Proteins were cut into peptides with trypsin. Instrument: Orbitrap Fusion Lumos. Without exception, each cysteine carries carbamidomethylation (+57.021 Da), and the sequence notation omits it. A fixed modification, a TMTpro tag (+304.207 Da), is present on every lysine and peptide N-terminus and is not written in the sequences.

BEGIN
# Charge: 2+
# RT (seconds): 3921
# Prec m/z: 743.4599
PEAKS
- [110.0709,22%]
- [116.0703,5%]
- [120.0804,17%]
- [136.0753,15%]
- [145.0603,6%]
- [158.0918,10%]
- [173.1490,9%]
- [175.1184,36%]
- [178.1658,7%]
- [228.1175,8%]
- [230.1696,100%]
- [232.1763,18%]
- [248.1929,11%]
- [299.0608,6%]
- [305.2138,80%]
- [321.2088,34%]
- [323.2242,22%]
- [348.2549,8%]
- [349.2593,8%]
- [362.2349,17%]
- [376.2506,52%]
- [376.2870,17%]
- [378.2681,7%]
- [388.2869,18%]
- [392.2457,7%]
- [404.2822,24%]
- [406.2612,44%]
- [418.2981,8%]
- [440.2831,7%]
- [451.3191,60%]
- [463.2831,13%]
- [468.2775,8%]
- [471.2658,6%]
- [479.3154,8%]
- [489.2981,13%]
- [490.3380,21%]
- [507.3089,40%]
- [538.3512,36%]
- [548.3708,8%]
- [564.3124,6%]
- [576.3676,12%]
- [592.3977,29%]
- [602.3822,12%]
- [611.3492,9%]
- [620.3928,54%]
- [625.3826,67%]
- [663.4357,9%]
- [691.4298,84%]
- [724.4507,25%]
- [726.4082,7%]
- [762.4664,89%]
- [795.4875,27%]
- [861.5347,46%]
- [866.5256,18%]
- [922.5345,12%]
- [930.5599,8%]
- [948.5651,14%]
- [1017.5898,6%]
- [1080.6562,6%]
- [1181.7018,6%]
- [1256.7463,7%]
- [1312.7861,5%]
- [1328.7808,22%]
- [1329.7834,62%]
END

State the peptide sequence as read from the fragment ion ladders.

The neutral mass calculated from the precursor m/z 743.4599 and charge 2+ is 1484.905 Da.

y series (read from the C-terminus; start 19.018, water plus a proton):
y1 451.3191: +432.3013 = K(+304.21)
y2 538.3512: +87.0321 = S
y3 625.3826: +87.0314 = S
y4 724.4507: +99.0681 = V
y5 795.4875: +71.0368 = A
y6 866.5256: +71.0381 = A
y8 1080.6562: +214.1306 = possibly L/I + T (order not shown)
Subtracting the last y ion from MH+: 405.26 = T with the terminal +304.21

b series, N-terminal end first, starting from the mass of a proton (1.007):
b1 406.2612: +405.2539 = T with the terminal +304.21
b2 507.3089: +101.0477 = T
b3 620.3928: +113.0839 = L/I
b4 691.4298: +71.0370 = A
b5 762.4664: +71.0366 = A
b6 861.5347: +99.0683 = V
b7 948.5651: +87.0304 = S
Last b ion to MH+ minus water: 519.34 = possibly K(+304.21) + S (order not shown)

The spectrum is assigned to TTLAAVSSK, calculated mass 1484.906 Da. Caveat: nothing in these steps tells L from I.

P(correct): 99%
Ion assignments: 305.21 = cleaved tag | 378.27 = a1 | 406.26 = b1 | 451.32 = y1 | 479.32 = a2 | 489.30 = b2-H2O | 507.31 = b2 | 538.35 = y2 | 592.40 = a3 | 602.38 = b3-H2O | 620.39 = b3 | 625.38 = y3 | 663.44 = a4 | 691.43 = b4 | 724.45 = y4 | 762.47 = b5 | 795.49 = y5 | 861.53 = b6 | 866.53 = y6 | 930.56 = b7-H2O | 948.57 = b7 | 1017.59 = b8-H2O | 1080.66 = y8